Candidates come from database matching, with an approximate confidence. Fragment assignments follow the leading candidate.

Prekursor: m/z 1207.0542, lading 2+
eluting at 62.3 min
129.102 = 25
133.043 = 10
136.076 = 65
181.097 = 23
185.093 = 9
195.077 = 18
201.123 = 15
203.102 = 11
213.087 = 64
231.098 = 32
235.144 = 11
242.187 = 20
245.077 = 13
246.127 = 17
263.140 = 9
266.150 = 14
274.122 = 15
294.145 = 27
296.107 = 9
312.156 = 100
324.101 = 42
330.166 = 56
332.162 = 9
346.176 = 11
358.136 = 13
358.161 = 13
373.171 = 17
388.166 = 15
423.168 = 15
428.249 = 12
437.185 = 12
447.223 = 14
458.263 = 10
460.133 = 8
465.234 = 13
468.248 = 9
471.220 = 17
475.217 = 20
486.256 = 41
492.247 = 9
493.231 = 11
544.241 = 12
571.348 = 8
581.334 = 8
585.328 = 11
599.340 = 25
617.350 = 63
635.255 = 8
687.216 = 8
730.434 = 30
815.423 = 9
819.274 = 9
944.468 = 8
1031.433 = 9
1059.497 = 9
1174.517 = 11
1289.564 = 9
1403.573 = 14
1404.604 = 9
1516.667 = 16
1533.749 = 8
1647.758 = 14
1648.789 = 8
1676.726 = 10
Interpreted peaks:
immonium C(cam)	133.043
immonium Y	136.076
TV internal	201.123
a2	203.102
b2-H2O	213.087
b2	231.098
VY-CO internal	235.144
LK internal	242.187
DE internal	245.077
C(+57.02)L-CO internal	246.127
VY internal	263.140
C(+57.02)L internal	274.122
YC(+57.02)-CO internal	296.107
b3-H2O	312.156
YC(+57.02) internal	324.101
b3	330.166
EDI internal	358.161
KED internal	373.171
C(+57.02)LN internal	388.166
VYC(+57.02) internal	423.168
YC(+57.02)L internal	437.185
NDDD internal	460.133
a4	465.234
b4-H2O	475.217
LKED internal	486.256
b4	493.231
y5-H2O	599.340
y5	617.350
b5-H2O	635.255
y6	730.434
y14	1647.758
Candidate sequences:
1. ETVYC(+57.02)LNDDDETEVLKEDII: 0.90
PTMs: carbamidomethylation on C5
Formula: C102H161N23O42S
Calculated mass: 2412.0890 Da
Precursor mass error: +2.0 ppm
Explained intensity: 67%
Cleavages seen: 6 of 19

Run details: The sample originates from Homo sapiens. Recorded for this sample: clinical group: histologically normal; time: adult; material: monocytes; extract: basic reversed-phase peptide fractionation; method: basic reversed-phase fractionation, LTQ Orbitrap Elite; fraction: 27. How were the ions fragmented? By HCD.